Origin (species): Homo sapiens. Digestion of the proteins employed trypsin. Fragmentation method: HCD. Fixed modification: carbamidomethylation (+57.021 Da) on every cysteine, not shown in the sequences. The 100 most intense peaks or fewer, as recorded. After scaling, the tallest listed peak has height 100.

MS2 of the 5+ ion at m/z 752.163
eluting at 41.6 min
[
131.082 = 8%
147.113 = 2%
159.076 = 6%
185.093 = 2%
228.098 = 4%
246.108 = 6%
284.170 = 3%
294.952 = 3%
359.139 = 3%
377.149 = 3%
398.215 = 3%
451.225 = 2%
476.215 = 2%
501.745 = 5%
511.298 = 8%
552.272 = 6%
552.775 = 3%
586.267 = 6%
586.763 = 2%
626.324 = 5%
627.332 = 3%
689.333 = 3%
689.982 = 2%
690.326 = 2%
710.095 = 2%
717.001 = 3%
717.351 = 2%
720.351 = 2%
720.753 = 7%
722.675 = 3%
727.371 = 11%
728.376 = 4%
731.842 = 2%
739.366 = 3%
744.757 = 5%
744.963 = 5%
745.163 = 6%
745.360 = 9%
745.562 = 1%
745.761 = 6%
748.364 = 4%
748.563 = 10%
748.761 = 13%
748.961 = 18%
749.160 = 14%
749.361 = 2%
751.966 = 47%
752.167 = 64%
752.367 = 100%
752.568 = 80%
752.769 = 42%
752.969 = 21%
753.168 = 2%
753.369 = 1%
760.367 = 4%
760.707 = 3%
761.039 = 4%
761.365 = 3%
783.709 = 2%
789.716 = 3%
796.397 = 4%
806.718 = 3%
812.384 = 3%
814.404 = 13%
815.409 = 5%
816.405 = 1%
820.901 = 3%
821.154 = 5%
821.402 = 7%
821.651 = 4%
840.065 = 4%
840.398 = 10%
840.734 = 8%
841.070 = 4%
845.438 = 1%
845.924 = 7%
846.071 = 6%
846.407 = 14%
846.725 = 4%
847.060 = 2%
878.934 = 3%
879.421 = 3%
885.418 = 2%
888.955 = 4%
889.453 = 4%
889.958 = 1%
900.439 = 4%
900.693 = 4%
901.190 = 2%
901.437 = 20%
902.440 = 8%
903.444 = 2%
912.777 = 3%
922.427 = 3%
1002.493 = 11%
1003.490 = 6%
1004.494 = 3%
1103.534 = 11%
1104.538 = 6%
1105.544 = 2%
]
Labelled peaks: a2 (131.082) | y1 (147.113) | b2 (159.076) | b3-H2O (228.098) | b3 (246.108) | y2 (284.170) | b4-H2O (359.139) | b4 (377.149) | y3 (398.215) | y8++ (451.225) | b5 (476.215) | y9++ (501.745) | y4 (511.298) | y10++ (552.272) | y10++ iso1 (552.775) | b11++ (586.267) | y5 (626.324) | y5 iso1 (627.332) | y34^5 (720.351) | b21+++ (722.675) | y6 (727.371) | y6 iso1 (728.376) | y14++ (739.366) | precursor-H2O^5 (748.364) | precursor-NH3^5 (748.563) | precursor-NH3^5 iso1 (748.761) | precursor-NH3^5 iso2 (748.961) | precursor-NH3^5 iso3 (749.160) | precursor^5 (751.966) | precursor^5 iso1 (752.167) | precursor^5 iso2 (752.367) | precursor^5 iso3 (752.568) | b22+++ (760.367) | b22+++ iso1 (760.707) | b22+++ iso2 (761.039) | y7-H2O (796.397) | y7 (814.404) | y7 iso1 (815.409) | y7 iso2 (816.405) | y16++ (845.438) | y17++ (888.955) | y17++ iso1 (889.453) | y17++ iso2 (889.958) | y8 (901.437) | y8 iso1 (902.440) | y8 iso2 (903.444) | y9 (1002.493) | y9 iso1 (1003.490) | y9 iso2 (1004.494) | y10 (1103.534) | y10 iso1 (1104.538) | y10 iso2 (1105.544)
Putative IDs:
  SASMVGTHREDSVSLNGNHSVLSSTVTTSSTDLNHK as its M+1 isotope (prob. 40%)
  SASMVGTHREDSVSLN(+0.98)GNHSVLSSTVTTSSTDLNHK (prob. 40%)
  SASMVGTHREDSVSLNGN(+0.98)HSVLSSTVTTSSTDLNHK (prob. 5%)
Protein match: Transcription factor 12 (TCF12, Q99081); Observed mass: 3755.779 Da (M+1 peak)